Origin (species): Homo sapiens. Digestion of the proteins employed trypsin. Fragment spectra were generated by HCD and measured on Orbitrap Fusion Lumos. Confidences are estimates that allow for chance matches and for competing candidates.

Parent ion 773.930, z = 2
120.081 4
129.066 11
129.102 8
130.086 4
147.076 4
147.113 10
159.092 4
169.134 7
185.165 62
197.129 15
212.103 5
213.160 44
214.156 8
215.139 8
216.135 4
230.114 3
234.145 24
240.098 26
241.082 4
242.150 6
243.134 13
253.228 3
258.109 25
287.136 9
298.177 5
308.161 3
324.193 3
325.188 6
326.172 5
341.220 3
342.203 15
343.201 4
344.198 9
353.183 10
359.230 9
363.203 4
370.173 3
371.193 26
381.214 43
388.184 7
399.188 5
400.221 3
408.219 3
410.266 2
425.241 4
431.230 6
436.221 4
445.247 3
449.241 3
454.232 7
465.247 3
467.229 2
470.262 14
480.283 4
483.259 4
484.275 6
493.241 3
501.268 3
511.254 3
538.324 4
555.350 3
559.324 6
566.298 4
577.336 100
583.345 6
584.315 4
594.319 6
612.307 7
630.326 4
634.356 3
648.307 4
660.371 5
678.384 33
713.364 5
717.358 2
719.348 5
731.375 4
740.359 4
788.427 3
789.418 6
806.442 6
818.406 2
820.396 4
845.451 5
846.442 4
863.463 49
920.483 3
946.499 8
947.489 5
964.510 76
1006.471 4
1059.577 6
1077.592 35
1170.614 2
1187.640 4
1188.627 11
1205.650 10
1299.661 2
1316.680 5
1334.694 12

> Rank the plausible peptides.
VLEQLTGQTPVFSK (prob. 99%)

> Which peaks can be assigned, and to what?
120.08 imm(F), 129.10 y1-H2O, 130.09 y1-NH3, 147.11 y1, 169.13 int(PV-CO), 185.17 a2, 197.13 int(PV), 212.10 int(QT-H2O), 213.16 b2, 214.16 int(QL-CO), 215.14 int(LT), 216.14 y2-H2O, 230.11 int(QT), 234.15 y2, 240.10 int(EQ-H2O), 242.15 int(QL), 243.13 int(LE), 258.11 int(EQ), 287.14 int(TGQ), 298.18 int(TPV), 324.19 b3-H2O, 342.20 b3, 344.20 int(PVF), 353.18 int(LEQ-H2O), 363.20 y3-H2O, 371.19 int(LEQ), 381.21 y3, 388.18 int(TGQT), 400.22 int(QLTG), 431.23 int(PVFS), 445.25 int(TPVF), 470.26 b4, 480.28 y4, 484.28 int(LEQL), 555.35 a5, 559.32 y5-H2O, 577.34 y5, 583.35 b5, 660.37 y6-H2O, 678.38 y6, 788.43 y7-H2O, 789.42 y7-NH3, 806.44 y7, 845.45 y8-H2O, 846.44 y8-NH3, 863.46 y8, 946.50 y9-H2O, 947.49 y9-NH3, 964.51 y9, 1059.58 y10-H2O, 1077.59 y10, 1187.64 y11-H2O, 1188.63 y11-NH3, 1205.65 y11, 1316.68 y12-H2O, 1334.69 y12

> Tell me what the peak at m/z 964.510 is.
The signal at m/z 964.510 corresponds to y9, namely the last 9 residues (TGQTPVFSK), charge 1+.

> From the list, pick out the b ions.
b2, b3, b4 and b5.